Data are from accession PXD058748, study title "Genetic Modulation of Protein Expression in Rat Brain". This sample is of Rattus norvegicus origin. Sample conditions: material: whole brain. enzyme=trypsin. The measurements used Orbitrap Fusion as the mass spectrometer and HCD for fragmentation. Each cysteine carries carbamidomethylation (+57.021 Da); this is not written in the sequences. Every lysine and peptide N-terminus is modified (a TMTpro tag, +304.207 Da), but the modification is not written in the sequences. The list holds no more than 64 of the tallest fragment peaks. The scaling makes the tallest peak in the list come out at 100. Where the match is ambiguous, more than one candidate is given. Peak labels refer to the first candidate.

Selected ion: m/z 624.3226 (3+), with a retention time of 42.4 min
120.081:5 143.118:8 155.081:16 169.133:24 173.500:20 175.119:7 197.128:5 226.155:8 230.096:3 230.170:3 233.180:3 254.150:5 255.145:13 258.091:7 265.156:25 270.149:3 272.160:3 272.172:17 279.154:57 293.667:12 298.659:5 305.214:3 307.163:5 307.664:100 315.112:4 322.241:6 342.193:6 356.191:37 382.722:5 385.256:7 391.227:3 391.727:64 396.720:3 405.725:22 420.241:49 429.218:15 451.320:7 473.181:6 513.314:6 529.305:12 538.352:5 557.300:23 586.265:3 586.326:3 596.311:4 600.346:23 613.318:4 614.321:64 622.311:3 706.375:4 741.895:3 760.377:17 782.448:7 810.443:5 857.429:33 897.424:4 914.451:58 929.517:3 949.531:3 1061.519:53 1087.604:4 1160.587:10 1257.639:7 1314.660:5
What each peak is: y1 +R (175.12), y2 +P (272.17), y3 +L (385.26), y4 +Q (513.31), y5 +S (600.35), y6 +C (760.38), y7 +P (857.43), y7++ (429.22), y8 +G (914.45), y9 +F (1061.52), y10 +V (1160.59), y11 +P (1257.64), y12 +G (1314.66), b1 +D (420.24), b2 +H (557.30), b2++ (279.15), b3 +G (614.32), b3++ (307.66), b4++ +P (356.19), b5 +V (810.44), b5++ (405.73), y2-NH3 (255.15), y8-NH3 (897.42), b2-H2O++ (270.15), b3-H2O (596.31), b3-H2O++ (298.66), b5-H2O++ (396.72), a2 (529.31), a3 (586.33), a5 (782.45), int GP (155.08), int PV-CO (169.13), int PV (197.13), int PC-CO (230.10), int GPV (254.15), int PC (258.09), int GPC (315.11), int PCSQ (473.18), int PCSQL (586.27), imm(F) (120.08), cleaved tag (305.21)
Putative peptide: DHGPVFGPCSQLPR (prob. 99%)
Modifications: only the fixed ones; Calculated monoisotopic mass: 1869.9480 Da; Precursor mass error: -1.1 ppm; Bonds covered: 13 of 13; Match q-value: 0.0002; From protein: Retinaldehyde-binding protein 1 (Rlbp1, A6JC48); Observed mass: 1869.946 Da